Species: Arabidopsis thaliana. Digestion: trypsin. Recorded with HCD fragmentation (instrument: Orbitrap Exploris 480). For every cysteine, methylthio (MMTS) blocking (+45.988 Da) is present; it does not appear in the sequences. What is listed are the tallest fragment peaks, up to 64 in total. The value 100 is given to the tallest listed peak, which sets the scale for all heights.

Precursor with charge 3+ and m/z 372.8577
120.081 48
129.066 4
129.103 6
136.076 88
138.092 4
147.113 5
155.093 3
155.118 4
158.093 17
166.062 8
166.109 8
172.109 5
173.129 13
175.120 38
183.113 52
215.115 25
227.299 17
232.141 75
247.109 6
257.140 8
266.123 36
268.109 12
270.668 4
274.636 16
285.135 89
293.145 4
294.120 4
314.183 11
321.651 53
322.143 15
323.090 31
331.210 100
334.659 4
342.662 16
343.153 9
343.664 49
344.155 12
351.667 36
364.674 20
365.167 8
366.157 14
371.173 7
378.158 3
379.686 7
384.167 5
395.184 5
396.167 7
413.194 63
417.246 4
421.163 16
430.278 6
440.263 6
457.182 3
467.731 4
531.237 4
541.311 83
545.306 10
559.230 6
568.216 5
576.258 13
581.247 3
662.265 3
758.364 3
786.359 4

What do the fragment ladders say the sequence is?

The precursor is at m/z 372.8577, its charge is 3+, and its neutral mass is 1115.551 Da.

y series (read from the C-terminus; start 19.018, water plus a proton):
y1 175.120: +156.102 = R
y2 232.141: +57.021 = G
y3 331.210: +99.069 = V
y4 430.278: +99.068 = V
y5 541.311: +111.033 = Q(-17.03)
From: last y ion; to: whole peptide (MH+); difference: 575.25 = a stretch of undetermined residues

b series read N-terminus first; origin at a proton (1.007):
b2 285.135: +284.128 = tentatively F + H, order unknown
b3 413.194: +128.059 = Q
b4 576.258: +163.064 = Y
b(n) 786.359: +210.101 = a stretch of undetermined residues
Step from the final b ion to the whole peptide (MH+ - H2O): 312.19 = tentatively R + R

The steps fix [gap 284.128]QYQ(-17.03)VVGR, where a mass stands for residues that they leave open.

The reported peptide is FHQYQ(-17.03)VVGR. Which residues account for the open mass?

The gap of 284.128 is FH, calculated 284.127.
Total: 1115.551 Da calculated, 1115.551 Da from the precursor.

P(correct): 90%
Explained peaks: 331.21 (y3); 285.14 (b2); 136.08 (imm(Y)); 541.31 (y5); 232.14 (y2); 413.19 (b3); 120.08 (imm(F)); 175.12 (y1); 215.12 (y2-NH3); 158.09 (y1-NH3); 576.26 (b4); 314.18 (y3-NH3); 257.14 (a2); 166.11 (y3^2); 396.17 (b3-NH3); 559.23 (b4-NH3); 430.28 (y4); 395.18 (b3-H2O); 786.36 (b6); 758.36 (a6)